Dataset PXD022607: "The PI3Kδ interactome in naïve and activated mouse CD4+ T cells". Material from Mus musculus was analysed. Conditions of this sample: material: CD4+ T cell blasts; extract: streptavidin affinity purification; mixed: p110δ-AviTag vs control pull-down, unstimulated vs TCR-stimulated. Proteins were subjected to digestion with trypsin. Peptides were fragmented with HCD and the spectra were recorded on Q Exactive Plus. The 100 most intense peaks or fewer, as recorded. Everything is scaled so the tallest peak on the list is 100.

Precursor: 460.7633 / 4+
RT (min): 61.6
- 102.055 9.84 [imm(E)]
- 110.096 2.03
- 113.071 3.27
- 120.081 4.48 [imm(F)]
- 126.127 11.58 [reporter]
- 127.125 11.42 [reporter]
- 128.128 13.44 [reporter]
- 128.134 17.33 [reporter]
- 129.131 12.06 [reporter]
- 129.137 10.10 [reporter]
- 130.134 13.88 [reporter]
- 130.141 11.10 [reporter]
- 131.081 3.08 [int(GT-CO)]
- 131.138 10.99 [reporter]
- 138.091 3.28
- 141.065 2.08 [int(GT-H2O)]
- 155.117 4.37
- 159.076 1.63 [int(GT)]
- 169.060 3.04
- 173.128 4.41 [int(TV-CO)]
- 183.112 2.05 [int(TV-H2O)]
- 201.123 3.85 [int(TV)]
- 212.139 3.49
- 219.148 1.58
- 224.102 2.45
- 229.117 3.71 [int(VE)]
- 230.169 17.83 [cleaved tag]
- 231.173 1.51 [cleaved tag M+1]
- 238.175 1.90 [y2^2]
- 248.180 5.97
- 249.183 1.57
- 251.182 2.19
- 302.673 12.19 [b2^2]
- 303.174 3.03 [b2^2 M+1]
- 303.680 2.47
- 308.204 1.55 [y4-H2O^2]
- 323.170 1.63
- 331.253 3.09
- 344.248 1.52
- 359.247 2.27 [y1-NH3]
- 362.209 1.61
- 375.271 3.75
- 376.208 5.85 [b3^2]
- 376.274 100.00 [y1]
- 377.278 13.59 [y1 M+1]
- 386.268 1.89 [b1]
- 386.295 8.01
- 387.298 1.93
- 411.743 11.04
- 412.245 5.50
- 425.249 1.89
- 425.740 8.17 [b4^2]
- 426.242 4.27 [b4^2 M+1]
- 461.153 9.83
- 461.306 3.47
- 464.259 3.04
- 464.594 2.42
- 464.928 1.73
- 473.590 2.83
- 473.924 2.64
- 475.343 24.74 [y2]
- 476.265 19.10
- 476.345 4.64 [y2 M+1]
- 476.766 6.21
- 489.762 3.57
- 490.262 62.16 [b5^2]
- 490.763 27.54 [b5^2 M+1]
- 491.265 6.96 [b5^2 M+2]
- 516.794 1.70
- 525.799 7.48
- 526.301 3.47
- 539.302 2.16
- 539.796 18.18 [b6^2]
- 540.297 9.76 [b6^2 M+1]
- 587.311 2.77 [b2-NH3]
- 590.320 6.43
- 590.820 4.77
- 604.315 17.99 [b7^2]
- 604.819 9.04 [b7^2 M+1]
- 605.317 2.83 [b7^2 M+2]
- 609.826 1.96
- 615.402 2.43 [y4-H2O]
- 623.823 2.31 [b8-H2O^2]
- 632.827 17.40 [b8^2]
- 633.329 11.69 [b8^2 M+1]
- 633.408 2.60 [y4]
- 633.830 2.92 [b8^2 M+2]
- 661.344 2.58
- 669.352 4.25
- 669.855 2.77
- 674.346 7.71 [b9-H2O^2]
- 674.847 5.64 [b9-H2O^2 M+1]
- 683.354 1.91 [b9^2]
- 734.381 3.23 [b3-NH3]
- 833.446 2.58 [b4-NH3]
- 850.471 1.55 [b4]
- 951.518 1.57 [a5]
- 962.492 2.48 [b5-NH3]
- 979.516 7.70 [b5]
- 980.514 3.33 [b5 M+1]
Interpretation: [+229.1629]-RW[+31.9898]FVEVEGTVK[+229.1629]
Assignment confidence: very likely
Theoretical neutral mass: 1839.0296 Da | Mass error: -3.0 ppm | Intensity explained: 78% | Protein's organism: Mus musculus | Residues the ladder does not order: none